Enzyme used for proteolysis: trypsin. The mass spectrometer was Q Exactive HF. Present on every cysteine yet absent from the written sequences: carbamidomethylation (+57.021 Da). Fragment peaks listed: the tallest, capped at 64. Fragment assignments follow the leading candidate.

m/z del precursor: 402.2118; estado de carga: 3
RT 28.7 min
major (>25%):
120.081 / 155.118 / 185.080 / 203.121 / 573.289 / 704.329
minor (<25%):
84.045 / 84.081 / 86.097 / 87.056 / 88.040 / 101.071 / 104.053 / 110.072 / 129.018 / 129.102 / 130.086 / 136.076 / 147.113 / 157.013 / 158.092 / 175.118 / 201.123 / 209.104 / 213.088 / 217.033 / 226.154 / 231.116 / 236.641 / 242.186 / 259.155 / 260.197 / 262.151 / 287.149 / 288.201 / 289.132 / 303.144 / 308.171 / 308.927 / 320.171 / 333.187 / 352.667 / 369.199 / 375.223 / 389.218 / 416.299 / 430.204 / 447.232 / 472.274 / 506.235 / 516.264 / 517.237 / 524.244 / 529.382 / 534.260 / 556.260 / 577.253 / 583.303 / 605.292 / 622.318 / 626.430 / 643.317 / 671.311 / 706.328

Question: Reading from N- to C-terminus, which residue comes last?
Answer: Residue: lysine (K).

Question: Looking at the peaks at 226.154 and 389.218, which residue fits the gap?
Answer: The observed gap, 163.064, agrees with the residue mass of tyrosine (Y), 163.063.

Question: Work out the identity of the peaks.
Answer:
* 84.045 = imm(Q-NH3)
* 472.274 = y(4)
* 260.197 = y(2)
* 84.081 = imm(K-NH3)
* 129.102 = y(1)-H2O
* 147.113 = y(1)
* 86.097 = imm(L/I)
* 605.292 = b(5)
* 226.154 = b(2)
* 136.076 = imm(Y)
* 101.071 = imm(Q)
* 236.641 = y(4)^2+
* 583.303 = y(5)-NH3
* 130.086 = y(1)-NH3
* 88.040 = imm(D)
* 375.223 = y(3)
* 389.218 = b(3)
* 242.186 = y(2)-H2O

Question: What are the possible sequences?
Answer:
1. KPYTDQPDIK (confidence 0.99)
Likely co-fragmented peptide: AHVTDFSNASR, 3+, precursor 402.20. Ions: y(1) 175.118, b(2) 209.104, y(2) 262.151, b(3) 308.171, y(3) 333.187, y(4) 447.232, b(5) 524.244, y(5) 534.260, b(6) 671.311